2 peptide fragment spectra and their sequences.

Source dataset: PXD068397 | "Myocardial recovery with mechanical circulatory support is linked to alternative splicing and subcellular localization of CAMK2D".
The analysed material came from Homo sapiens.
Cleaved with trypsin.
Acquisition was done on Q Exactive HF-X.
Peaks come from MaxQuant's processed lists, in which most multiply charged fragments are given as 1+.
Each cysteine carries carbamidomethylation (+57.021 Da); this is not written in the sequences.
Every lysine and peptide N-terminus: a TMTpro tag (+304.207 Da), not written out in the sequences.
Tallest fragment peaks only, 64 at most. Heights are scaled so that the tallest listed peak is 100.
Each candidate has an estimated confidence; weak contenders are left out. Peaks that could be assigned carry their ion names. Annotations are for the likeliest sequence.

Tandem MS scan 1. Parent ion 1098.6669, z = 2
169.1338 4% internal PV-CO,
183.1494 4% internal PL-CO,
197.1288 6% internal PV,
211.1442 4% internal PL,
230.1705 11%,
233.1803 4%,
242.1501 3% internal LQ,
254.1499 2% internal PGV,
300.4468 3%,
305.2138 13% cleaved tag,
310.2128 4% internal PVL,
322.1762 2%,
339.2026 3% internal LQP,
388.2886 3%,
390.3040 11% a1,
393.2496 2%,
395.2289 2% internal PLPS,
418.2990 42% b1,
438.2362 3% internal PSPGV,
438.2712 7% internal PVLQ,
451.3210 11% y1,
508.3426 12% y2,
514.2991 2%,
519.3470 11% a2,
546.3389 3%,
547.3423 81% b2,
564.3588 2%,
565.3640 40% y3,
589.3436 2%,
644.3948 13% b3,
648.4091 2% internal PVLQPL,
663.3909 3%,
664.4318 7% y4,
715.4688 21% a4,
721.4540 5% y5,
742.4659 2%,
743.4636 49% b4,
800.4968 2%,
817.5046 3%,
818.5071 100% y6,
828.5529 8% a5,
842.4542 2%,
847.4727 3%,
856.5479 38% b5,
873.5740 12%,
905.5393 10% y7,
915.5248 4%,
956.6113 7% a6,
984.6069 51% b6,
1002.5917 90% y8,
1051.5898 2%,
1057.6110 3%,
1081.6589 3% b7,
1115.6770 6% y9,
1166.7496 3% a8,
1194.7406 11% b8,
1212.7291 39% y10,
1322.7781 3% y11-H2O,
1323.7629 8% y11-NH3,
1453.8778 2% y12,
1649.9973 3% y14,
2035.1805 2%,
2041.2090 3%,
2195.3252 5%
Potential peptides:
- LQ[+0.9840]PVLQPLPSPGVGGK 0.99

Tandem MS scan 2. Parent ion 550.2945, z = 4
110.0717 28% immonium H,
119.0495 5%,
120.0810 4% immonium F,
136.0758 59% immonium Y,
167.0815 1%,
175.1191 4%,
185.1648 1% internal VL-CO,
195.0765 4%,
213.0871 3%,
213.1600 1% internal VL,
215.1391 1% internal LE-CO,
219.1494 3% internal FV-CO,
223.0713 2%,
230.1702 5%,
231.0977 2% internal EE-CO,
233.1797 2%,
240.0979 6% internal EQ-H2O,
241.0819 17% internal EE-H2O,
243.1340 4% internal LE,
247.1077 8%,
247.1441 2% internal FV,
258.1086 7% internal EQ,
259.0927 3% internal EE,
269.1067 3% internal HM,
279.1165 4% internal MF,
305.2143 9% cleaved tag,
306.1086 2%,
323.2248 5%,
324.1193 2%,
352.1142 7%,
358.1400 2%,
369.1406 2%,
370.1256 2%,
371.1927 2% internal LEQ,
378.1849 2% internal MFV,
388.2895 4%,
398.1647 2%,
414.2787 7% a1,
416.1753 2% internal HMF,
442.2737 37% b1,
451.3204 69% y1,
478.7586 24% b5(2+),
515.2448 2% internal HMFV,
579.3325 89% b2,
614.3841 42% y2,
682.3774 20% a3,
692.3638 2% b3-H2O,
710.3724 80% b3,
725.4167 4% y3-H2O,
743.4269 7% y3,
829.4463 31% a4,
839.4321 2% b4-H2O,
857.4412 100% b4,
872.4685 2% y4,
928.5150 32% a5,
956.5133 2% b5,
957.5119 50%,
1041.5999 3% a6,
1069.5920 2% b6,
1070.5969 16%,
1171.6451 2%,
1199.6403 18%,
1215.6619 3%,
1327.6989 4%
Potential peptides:
- HHMFVLEQEEYK 0.99